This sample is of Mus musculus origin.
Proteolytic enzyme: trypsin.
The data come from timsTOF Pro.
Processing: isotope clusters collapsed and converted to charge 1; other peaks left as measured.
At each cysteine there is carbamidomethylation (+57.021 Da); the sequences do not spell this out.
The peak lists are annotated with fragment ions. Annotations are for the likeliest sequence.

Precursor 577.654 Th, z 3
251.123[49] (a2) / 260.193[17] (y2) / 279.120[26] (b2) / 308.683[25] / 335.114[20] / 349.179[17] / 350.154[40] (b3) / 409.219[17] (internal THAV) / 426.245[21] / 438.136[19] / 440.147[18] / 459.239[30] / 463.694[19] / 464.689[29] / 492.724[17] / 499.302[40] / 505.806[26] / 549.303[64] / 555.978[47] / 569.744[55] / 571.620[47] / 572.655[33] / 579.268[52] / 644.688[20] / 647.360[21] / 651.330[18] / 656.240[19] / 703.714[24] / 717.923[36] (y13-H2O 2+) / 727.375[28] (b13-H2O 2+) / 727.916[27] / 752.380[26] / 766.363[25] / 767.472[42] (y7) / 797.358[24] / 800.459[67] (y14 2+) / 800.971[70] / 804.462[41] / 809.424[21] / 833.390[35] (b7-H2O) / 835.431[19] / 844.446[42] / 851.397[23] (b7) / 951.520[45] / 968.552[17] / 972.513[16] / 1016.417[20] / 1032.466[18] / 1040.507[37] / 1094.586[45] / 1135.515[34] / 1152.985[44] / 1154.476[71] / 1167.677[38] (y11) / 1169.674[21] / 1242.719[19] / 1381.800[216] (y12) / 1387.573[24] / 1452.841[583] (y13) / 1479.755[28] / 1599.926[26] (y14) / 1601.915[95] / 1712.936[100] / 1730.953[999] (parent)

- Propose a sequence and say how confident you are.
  {"MFAK[+86.0368]GTEITHAVVIK": 0.90}

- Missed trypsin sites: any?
  None.

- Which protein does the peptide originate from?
  Eukaryotic translation initiation factor 3 subunit C (Eif3c, Q8R1B4), residues 315 to 329.

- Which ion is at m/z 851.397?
  mz=851.397; ion=b7; description=the first 7 residues (MFAKGTE), charge 1+